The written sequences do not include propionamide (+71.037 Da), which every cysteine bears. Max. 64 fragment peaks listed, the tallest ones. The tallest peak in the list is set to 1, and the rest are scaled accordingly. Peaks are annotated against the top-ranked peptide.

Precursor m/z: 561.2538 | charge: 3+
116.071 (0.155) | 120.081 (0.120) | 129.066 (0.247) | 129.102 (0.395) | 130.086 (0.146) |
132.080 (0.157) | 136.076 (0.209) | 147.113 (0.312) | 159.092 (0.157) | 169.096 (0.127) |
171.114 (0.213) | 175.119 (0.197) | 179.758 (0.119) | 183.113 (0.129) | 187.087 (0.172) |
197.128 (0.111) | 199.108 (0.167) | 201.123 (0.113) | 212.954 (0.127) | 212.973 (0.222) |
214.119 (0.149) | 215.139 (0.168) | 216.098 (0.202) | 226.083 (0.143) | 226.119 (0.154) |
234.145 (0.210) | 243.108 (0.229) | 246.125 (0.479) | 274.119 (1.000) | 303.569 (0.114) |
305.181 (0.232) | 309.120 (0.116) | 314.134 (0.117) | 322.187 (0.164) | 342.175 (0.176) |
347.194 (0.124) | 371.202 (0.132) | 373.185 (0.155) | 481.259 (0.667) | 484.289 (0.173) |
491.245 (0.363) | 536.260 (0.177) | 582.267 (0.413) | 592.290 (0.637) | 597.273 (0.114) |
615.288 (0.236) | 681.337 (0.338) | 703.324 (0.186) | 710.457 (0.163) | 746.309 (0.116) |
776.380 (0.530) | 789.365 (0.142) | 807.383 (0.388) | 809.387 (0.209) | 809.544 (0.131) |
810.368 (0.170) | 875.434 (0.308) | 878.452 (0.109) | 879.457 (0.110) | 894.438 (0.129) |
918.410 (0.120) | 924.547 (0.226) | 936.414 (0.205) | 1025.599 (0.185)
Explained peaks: 147.113 -> y1 +K, 234.145 -> y2 +S, 305.181 -> y3 +A, 491.245 -> y5 +GE, 246.125 -> y5++, 592.290 -> y6 +T, 807.383 -> y8 +SQ, 274.119 -> b2 +SW, 373.185 -> b3 +V, 615.288 -> b5 +NQ, 129.102 -> y1-H2O, 130.086 -> y1-NH3, 703.324 -> y7-NH3, 789.365 -> y8-H2O, 918.410 -> y9-H2O, 597.273 -> b5-H2O, 342.175 -> internal-VNQ, 159.092 -> imm. W
Candidates: {"SWVNQMESQTGEASK": 0.99}
Molecular formula: C69H108N20O27S
Monoisotopic mass: 1680.7413 Da
Precursor mass error: -1.1 ppm
Share of listed intensity explained: 38%
Bonds covered: 9 of 14
Protein: Ras GTPase-activating-like protein IQGAP1 (IQGAP1, A0A3Q1MIB0)
Position in protein: 1097-1111
Taxon: Bos taurus
Neutral mass: 1680.740 Da

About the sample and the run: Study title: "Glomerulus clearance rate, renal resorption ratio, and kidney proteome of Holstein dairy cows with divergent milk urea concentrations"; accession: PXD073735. Sample from Bos taurus. The sample: strain: German Holstein; material: kidney cortex and medulla; medium: total mixed ration, 15% crude protein. Protein cleavage by trypsin. Recorded on Q Exactive HF.